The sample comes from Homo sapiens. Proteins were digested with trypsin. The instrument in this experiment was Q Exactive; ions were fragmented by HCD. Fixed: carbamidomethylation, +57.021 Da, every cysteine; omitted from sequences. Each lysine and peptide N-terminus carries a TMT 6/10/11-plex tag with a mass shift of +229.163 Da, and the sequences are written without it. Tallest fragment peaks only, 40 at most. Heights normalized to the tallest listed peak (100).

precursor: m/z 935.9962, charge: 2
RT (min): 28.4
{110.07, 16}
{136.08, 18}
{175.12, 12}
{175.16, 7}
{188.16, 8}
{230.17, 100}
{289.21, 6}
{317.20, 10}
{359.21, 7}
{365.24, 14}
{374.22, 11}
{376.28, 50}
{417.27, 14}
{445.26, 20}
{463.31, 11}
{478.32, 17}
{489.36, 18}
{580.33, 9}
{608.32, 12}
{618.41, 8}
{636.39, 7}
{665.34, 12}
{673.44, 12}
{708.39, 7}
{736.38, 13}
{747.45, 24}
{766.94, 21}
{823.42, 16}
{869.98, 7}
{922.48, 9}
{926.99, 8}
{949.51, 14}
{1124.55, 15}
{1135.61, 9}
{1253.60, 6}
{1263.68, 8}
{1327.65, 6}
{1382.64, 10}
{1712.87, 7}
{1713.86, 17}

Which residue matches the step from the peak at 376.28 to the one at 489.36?
gap=113.08; residue=leucine or isoleucine (L/I); residue mass=113.08

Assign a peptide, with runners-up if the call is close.
SGAYGASVSDEELK
Estimated confidence: high
Lower-ranked matches: n/a

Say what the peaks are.
230.17 -> whole tag, 376.28 -> y1, 747.45 -> y4, 445.26 -> b3, 489.36 -> y2, 136.08 -> Imm-Y, 823.42 -> b7, 1124.55 -> b10, 949.51 -> y6, 417.27 -> a3, 736.38 -> b6, 665.34 -> b5, 608.32 -> b4, 374.22 -> b2, 317.20 -> b1, 1382.64 -> b12, 580.33 -> a4, 922.48 -> b8, 1135.61 -> y8, 618.41 -> y3, 926.99 -> parent-H2O++, 708.39 -> a6, 1253.60 -> b11, 289.21 -> a1

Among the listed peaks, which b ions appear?
b1, b2, b3, b4, b5, b6, b7, b8, b10, b11 and b12.

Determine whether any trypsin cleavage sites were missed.
No.

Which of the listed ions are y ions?
y1, y2, y3, y4, y6 and y8.